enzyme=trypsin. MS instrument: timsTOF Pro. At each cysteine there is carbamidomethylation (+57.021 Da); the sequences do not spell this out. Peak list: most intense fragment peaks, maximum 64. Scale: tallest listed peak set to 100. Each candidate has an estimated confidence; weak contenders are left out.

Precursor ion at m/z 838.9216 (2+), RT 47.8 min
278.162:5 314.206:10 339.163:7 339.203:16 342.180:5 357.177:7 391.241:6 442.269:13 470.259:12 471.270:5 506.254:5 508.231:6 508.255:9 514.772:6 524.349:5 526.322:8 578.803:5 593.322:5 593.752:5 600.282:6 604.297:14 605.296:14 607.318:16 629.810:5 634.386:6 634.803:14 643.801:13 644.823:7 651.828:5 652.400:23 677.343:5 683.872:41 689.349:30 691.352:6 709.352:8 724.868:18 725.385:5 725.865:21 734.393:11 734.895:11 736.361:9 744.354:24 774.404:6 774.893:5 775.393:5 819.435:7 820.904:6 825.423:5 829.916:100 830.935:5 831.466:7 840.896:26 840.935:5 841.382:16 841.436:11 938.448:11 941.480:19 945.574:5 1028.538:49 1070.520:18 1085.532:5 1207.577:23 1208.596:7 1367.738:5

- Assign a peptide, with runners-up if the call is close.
  EVAGIHETTFNSIMK
Assignment confidence: 99%

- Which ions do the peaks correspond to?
  339.163 -> b4-H2O, 357.177 -> b4, 391.241 -> y3, 442.269 -> a5, 470.259 -> b5, 600.282 -> b11++, 604.297 -> y10++, 607.318 -> b6, 634.803 -> b12-H2O++, 643.801 -> b12++, 651.828 -> y11-H2O++, 689.349 -> y12++, 691.352 -> b13-H2O++, 724.868 -> y13++, 736.361 -> b7, 774.404 -> y14++, 829.916 -> precursor-H2O++, 938.448 -> b9, 941.480 -> y8, 1070.520 -> y9, 1085.532 -> b10, 1207.577 -> y10

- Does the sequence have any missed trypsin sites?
  Missed cleavages: none.

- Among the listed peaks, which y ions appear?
  y3, y8, y9, y10, y12, y13 and y14.